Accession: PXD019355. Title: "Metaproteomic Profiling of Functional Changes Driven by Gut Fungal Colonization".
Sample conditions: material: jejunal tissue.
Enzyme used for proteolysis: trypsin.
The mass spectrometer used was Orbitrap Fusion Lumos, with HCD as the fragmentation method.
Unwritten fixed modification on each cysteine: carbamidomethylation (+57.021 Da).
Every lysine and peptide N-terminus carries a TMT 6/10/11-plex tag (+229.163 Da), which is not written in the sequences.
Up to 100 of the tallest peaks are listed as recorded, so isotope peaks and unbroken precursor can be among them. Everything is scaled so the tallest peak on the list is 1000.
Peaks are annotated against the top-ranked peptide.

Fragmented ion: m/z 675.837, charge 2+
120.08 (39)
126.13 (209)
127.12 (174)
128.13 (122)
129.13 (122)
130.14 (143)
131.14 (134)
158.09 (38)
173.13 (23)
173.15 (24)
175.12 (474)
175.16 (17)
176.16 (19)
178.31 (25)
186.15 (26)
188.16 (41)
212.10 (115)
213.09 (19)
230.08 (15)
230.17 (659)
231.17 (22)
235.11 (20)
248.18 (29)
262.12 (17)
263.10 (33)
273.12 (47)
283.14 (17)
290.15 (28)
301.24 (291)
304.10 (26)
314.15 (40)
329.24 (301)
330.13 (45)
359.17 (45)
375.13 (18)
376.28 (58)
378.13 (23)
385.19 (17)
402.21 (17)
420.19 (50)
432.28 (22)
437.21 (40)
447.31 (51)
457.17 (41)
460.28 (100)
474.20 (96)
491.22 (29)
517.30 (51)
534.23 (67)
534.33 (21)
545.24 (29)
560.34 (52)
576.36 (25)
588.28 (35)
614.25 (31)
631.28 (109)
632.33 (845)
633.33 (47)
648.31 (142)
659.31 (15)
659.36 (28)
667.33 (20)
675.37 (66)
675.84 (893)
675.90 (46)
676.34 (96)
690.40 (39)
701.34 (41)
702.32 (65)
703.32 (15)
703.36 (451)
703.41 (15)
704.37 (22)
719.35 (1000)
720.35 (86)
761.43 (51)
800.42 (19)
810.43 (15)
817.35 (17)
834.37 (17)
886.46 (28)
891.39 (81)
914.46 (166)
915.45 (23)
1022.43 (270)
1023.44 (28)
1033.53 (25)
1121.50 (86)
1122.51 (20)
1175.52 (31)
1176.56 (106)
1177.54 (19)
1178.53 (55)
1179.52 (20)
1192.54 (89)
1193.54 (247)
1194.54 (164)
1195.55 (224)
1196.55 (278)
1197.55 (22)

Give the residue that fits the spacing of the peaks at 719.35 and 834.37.
Gap of 115.02 observed, consistent with residue mass 115.03 for aspartate (D).

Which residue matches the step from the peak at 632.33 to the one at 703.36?
Taking the difference yields 71.03, in agreement with alanine (A), residue mass 71.04.

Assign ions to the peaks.
y1+ 175.12, y2+ 290.15, y3+ 437.21, y5+ 648.31, y6+ 719.35, y7+ 834.37, y8+ 891.39, y9+ 1022.43, b1+ 329.24, b2+ 460.28, b3+ 517.30, b4+ 632.33, b5+ 703.36, b6+ 800.42, b7+ 914.46, b9+ 1176.56, y1-NH3+ 158.09, y2-NH3+ 273.12, y3-NH3+ 420.19, y4-NH3+ 534.23, y5-NH3+ 631.28, y6-H2O+ 701.34, y6-NH3+ 702.32, y7-NH3+ 817.35, a1+ 301.24, a2+ 432.28, a5+ 675.37, a7+ 886.46, precursor-NH3++ 667.33, precursor++ 675.84, int(PN) 212.10, int(FD-CO) 235.11, int(NF) 262.12, int(FD) 263.10, int(APN) 283.14, int(MGD) 304.10, int(PNF) 359.17, int(MGDA) 375.13, int(PNFD) 474.20, imm F 120.08, intact tag 230.17, tag reporter 126.13, tag reporter 127.12, tag reporter 128.13, tag reporter 129.13, tag reporter 130.14, tag reporter 131.14, intact tag iso1 231.17, b4+ iso1 633.33, precursor++ iso1 676.34, y6-NH3+ iso1 703.32, b5+ iso1 704.37, y6+ iso1 720.35, b7+ iso1 915.45, y9+ iso1 1023.44

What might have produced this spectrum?
VMGDAPNFDR
Confidence: 0.99

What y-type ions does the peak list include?
y1, y2, y3, y5, y6, y7, y8 and y9.

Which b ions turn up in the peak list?
b1, b2, b3, b4, b5, b6, b7 and b9.

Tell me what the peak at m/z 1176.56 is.
The signal at m/z 1176.56 is annotated b9+: the first 9 residues (VMGDAPNFD), charge 1+.

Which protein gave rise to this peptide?
Glutathione S-transferase Mu 3 (Gstm3, P19639), residues 34 to 43.